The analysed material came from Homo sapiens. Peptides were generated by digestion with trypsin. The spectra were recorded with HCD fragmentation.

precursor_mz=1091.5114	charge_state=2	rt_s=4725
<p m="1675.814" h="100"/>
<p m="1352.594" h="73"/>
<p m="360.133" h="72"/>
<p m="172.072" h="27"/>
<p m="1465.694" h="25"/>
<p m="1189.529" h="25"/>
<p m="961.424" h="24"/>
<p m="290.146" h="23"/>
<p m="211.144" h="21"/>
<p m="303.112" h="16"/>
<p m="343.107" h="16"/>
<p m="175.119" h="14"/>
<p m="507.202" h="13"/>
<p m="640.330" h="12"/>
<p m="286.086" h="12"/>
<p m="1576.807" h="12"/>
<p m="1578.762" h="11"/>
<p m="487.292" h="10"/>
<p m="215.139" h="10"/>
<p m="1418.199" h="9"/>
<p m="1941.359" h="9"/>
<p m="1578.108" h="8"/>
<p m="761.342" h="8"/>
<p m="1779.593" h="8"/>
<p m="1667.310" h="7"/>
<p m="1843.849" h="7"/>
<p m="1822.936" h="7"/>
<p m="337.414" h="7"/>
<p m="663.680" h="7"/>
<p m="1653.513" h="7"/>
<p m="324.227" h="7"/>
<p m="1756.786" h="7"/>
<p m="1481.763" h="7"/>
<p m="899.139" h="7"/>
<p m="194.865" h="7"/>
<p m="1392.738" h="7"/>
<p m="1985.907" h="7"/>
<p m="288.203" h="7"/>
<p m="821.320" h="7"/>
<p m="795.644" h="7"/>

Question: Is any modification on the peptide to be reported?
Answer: Yes. To report: carbamylation on the N-terminus.

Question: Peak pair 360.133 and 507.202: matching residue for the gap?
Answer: The peaks are 147.069 apart, matching phenylalanine (F) with residue mass 147.068.

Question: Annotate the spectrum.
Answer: 1675.81 y14; 1352.59 y11; 360.13 b3; 172.07 b1; 1189.53 y10; 961.42 y8; 290.15 y2; 211.14 int. PL; 303.11 b2; 343.11 b3-NH3; 175.12 y1; 507.20 b4; 286.09 b2-NH3; 1578.76 y13; 487.29 int. PLIY; 761.34 y6; 324.23 int. PLI

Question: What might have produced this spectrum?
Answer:
  (+43.01)-QMGFPLIYVEAEQVEDDR [99%]

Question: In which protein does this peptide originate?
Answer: Puromycin-sensitive aminopeptidase (NPEPPS, P55786), residues 500 to 517.

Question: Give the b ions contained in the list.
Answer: b1, b2, b3 and b4.

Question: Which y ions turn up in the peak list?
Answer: y1, y2, y6, y8, y10, y11, y13 and y14.

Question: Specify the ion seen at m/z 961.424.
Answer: mz=961.424; ion=y8; description=the last 8 residues (AEQVEDDR), charge 1+